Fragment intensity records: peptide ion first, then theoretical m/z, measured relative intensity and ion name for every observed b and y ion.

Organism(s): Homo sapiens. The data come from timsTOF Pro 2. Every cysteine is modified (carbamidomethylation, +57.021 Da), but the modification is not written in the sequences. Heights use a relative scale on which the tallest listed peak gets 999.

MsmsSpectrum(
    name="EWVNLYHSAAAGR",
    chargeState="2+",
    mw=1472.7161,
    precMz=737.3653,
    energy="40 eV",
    ions=[(303.18, 143, "y3"), (316.13, 237, "b2"), (374.21, 219, "y4"), (415.20, 226, "b3"), (445.25, 211, "y5"), (529.24, 533, "b4"), (532.28, 525, "y6"), (642.32, 125, "b5"), (669.34, 999, "y7"), (805.39, 190, "b6"), (832.41, 973, "y8"), (942.45, 101, "b7"), (945.49, 409, "y9"), (1029.48, 143, "b8"), (1059.53, 317, "y10"), (1158.60, 104, "y11"), (1242.59, 161, "b11")]
)

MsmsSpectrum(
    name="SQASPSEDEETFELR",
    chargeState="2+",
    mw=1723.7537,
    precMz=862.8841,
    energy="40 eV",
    ions=[(216.10, 999, "b2"), (287.14, 774, "b3"), (374.17, 807, "b4"), (665.36, 503, "y5"), (687.29, 748, "b7"), (794.40, 562, "y6"), (923.45, 609, "y7"), (931.36, 635, "b9"), (1038.47, 470, "y8"), (1060.41, 457, "b10"), (1167.52, 291, "y9"), (1254.55, 596, "y10"), (1351.60, 814, "y11"), (1509.67, 549, "y13")]
)

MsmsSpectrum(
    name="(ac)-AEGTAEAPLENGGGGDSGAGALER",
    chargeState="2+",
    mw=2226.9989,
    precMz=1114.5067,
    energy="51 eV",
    ions=[(300.12, 279, "b3"), (401.17, 626, "b4"), (417.25, 626, "y3"), (472.20, 999, "b5"), (488.28, 737, "y4"), (545.30, 821, "y5"), (601.25, 686, "b6"), (672.28, 711, "b7"), (673.36, 483, "y7"), (760.39, 593, "y8"), (769.34, 466, "b8"), (932.44, 660, "y10"), (1046.49, 559, "y12"), (1103.51, 940, "y13"), (1217.55, 567, "y14"), (1556.73, 415, "y17")]
)

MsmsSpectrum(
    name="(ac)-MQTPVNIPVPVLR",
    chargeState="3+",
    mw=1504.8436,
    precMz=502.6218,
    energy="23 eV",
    ions=[(288.20, 29, "y2"), (340.73, 61, "y6²⁺"), (387.27, 68, "y3"), (397.27, 65, "y7²⁺"), (454.29, 37, "y8²⁺"), (503.82, 160, "y9²⁺"), (583.39, 66, "y5"), (680.45, 999, "y6"), (793.53, 92, "y7"), (907.57, 140, "y8")]
)

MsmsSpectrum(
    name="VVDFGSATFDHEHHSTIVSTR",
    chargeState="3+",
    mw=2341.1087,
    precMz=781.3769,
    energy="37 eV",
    ions=[(314.17, 354, "b3"), (462.27, 470, "y4"), (518.26, 529, "b5"), (575.35, 193, "y5"), (652.33, 379, "y11²⁺"), (676.40, 551, "y6"), (709.84, 423, "y12²⁺"), (763.43, 383, "y7"), (777.38, 244, "b8"), (783.38, 237, "y13²⁺"), (833.87, 383, "b15²⁺"), (833.90, 427, "y14²⁺"), (869.42, 179, "y15²⁺"), (900.49, 387, "y8"), (912.93, 438, "y16²⁺"), (941.45, 999, "y17²⁺"), (1014.98, 481, "y18²⁺"), (1037.55, 288, "y9"), (1072.49, 405, "y19²⁺"), (1122.03, 539, "y20²⁺"), (1166.59, 427, "y10")]
)

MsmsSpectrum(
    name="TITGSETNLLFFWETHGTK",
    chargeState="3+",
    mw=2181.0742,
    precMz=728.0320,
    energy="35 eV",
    ions=[(442.24, 850, "y4"), (460.24, 756, "b5"), (543.29, 519, "y5"), (672.33, 999, "y6"), (797.41, 502, "y13²⁺"), (804.37, 486, "b8"), (858.41, 475, "y7"), (905.44, 844, "y15²⁺"), (917.46, 386, "b9"), (933.95, 480, "y16²⁺"), (984.48, 568, "y17²⁺"), (1005.48, 138, "y8"), (1152.55, 287, "y9"), (1265.63, 232, "y10"), (1378.72, 536, "y11")]
)

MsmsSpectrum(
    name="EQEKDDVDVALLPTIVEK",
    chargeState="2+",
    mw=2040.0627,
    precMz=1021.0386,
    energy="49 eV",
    ions=[(375.22, 606, "y3"), (488.31, 448, "y4"), (686.41, 708, "y6"), (745.30, 739, "b6"), (799.49, 378, "y7"), (844.37, 252, "b7"), (912.58, 999, "y8"), (959.40, 802, "b8"), (983.61, 677, "y9"), (1058.46, 606, "b9"), (1129.50, 543, "b10"), (1197.71, 252, "y11"), (1355.67, 456, "b12"), (1553.77, 71, "b14")]
)

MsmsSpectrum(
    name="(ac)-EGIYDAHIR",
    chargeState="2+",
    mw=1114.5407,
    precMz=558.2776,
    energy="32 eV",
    ions=[(288.20, 786, "y2"), (425.26, 759, "y3"), (496.30, 999, "y4"), (611.33, 842, "y5"), (774.39, 990, "y6"), (887.47, 601, "y7"), (941.44, 83, "b8")]
)

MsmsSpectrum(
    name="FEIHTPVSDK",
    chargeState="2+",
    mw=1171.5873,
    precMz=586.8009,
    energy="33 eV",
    ions=[(277.12, 451, "b2"), (349.17, 183, "y3"), (448.24, 611, "y4"), (527.26, 970, "b4"), (545.29, 839, "y5"), (628.31, 628, "b5"), (646.34, 999, "y6"), (725.36, 514, "b6"), (783.40, 651, "y7"), (824.43, 565, "b7"), (896.48, 639, "y8"), (1025.53, 445, "y9")]
)

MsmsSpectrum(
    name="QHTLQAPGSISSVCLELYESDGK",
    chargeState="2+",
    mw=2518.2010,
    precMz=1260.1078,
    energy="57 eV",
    ions=[(367.17, 556, "b3"), (406.19, 408, "y4"), (480.26, 990, "b4"), (608.32, 808, "b5"), (679.35, 808, "b6"), (698.30, 964, "y6"), (1053.51, 999, "y9")]
)

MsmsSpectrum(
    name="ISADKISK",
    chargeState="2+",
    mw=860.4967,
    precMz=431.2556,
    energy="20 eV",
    ions=[(201.12, 37, "b2"), (272.16, 66, "b3"), (347.23, 136, "y3"), (515.28, 56, "b5"), (590.35, 181, "y5"), (661.39, 999, "y6"), (715.40, 53, "b7")]
)

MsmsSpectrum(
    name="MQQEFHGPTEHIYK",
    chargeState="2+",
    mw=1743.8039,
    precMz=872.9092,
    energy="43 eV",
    ions=[(310.18, 571, "y2"), (423.26, 912, "y3"), (517.21, 523, "b4"), (560.32, 753, "y4"), (801.33, 999, "b6"), (887.46, 484, "y7"), (944.48, 658, "y8"), (1435.64, 904, "b12")]
)

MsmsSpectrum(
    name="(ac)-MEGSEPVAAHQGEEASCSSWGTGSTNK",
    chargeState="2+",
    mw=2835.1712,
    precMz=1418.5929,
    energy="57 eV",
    ions=[(261.16, 999, "y2"), (360.12, 736, "b3"), (449.24, 641, "y4"), (576.20, 209, "b5"), (664.33, 277, "y7"), (850.41, 770, "y8")]
)

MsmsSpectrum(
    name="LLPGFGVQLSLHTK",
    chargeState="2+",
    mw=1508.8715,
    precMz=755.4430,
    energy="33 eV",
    ions=[(385.22, 692, "y3"), (498.30, 663, "y4"), (585.34, 618, "y5"), (684.41, 574, "b7"), (698.42, 490, "y6"), (826.48, 999, "y7"), (925.55, 950, "y8"), (925.55, 737, "b9"), (1125.67, 386, "b11")]
)